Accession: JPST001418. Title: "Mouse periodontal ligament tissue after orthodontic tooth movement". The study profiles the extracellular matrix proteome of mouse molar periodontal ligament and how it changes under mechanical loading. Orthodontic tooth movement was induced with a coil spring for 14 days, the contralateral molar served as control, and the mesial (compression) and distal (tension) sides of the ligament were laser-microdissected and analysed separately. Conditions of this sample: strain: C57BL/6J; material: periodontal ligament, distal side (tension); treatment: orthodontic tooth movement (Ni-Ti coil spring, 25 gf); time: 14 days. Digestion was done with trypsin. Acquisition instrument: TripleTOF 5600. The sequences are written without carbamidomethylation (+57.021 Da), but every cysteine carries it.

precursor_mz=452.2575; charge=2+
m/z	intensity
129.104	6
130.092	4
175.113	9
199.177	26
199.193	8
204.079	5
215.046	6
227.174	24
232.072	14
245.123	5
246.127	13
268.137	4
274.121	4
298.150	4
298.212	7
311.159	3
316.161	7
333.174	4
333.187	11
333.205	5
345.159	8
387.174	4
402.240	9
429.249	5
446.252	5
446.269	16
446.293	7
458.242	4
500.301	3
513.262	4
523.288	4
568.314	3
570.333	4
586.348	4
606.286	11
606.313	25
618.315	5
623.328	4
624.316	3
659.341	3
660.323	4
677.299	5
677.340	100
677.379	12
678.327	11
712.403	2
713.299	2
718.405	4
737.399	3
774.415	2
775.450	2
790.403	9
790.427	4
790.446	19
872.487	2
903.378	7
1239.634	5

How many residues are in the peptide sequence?
Peptide length = 8 residues.

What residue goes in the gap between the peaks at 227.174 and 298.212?
Gap 71.038: alanine (A), residue mass 71.037.

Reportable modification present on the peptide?
None.

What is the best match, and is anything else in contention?
- LLACIASR | fairly high, 85%

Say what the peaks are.
199.177 is a2 | 227.174 is b2 | 245.123 is y2-NH3 | 246.127 is int. CI-CO | 274.121 is int. CI | 298.212 is b3 | 316.161 is y3-NH3 | 333.187 is y3 | 345.159 is int. LAC | 429.249 is y4-NH3 | 446.269 is y4 | 458.242 is b4 | 606.313 is y5 | 659.341 is y6-H2O | 660.323 is y6-NH3 | 677.340 is y6 | 790.427 is y7